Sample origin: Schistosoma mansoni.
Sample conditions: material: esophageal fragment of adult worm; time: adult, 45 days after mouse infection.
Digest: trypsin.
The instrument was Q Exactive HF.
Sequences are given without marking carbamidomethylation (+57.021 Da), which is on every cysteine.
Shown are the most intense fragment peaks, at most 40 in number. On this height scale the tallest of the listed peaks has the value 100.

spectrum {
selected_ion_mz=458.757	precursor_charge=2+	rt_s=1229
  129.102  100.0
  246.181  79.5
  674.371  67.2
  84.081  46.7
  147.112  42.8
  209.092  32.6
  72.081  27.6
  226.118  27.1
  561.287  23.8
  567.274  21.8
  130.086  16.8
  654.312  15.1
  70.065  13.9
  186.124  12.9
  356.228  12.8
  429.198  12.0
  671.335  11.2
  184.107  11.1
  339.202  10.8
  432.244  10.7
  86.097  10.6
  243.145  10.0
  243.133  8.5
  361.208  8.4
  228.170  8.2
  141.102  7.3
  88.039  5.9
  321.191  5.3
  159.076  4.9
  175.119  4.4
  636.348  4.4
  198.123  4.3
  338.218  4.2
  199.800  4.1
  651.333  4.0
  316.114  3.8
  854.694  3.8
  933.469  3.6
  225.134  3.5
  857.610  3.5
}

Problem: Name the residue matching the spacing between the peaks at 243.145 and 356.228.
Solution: The interval measures 113.083 and matches leucine or isoleucine (L/I), residue mass 113.084.

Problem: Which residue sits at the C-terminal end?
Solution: Lysine, i.e. K.

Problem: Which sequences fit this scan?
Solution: NKLEADVK, confident, 99%

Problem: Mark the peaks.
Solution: {"129.102": "y1-H2O", "246.181": "y2", "674.371": "y6", "84.081": "K-NH3 immonium", "147.112": "y1", "72.081": "V immonium", "226.118": "b2-NH3", "561.287": "y5", "130.086": "y1-NH3", "654.312": "b6-NH3", "356.228": "b3", "429.198": "internal LEAD", "671.335": "b6", "339.202": "b3-NH3", "432.244": "y4", "86.097": "L/I immonium", "243.145": "b2", "243.133": "internal LE", "361.208": "y3", "228.170": "y2-H2O", "88.039": "D immonium", "338.218": "b3-H2O", "316.114": "internal EAD", "225.134": "b2-H2O"}